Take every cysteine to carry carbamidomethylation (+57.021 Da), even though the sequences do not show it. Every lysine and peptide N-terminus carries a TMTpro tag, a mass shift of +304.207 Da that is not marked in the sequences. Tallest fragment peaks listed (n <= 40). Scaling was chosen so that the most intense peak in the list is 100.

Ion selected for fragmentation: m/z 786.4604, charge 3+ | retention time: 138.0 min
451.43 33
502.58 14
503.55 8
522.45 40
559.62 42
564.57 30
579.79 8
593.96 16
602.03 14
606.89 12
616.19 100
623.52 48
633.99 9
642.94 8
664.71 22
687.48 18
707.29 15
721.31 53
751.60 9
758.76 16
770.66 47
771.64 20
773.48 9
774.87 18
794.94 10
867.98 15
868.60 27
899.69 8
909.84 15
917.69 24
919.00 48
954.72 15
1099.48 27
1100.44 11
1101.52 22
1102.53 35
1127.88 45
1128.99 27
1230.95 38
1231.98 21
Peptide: RLCPGQTLPLFFTAK - 0.99
Modifications: only the fixed ones
Molecular formula: C97[13C]14H179N23[15N]4O26S
Share of listed intensity explained: 69%
Bond coverage: 8 of 14
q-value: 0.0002
From protein: Secretion-regulating guanine nucleotide exchange factor (SERGEF, Q9UGK8)
Measured neutral mass: 2356.359 Da
Peak annotations: 616.19 [b8(2+)], 721.31 [b10(2+)], 919.00 [b13(2+)], 623.52 [y3], 770.66 [y4], 1127.88 [y7], 559.62 [b7(2+)], 522.45 [y2], 1230.95 [b8], 451.43 [y1], 564.57 [y7(2+)], 1128.99 [y7+i], 917.69 [y5], 664.71 [b9(2+)], 1231.98 [b8+i], 771.64 [y4+i], 867.98 [b12(2+)], 909.84 [b13-18(2+)], 794.94 [b11(2+)], 899.69 [y5-18]

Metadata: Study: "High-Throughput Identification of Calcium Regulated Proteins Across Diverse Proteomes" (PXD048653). This one is from Homo sapiens. Sample conditions: strain: HEK293T; material: cell lysate, soluble fraction after heating; treatment: thermal gradient 42-62 °C (PISA). The enzyme used for digestion was trypsin. For these measurements the instrument was Orbitrap Eclipse and fragmentation was done by CID. Fragment m/z values are accurate only to about 0.5.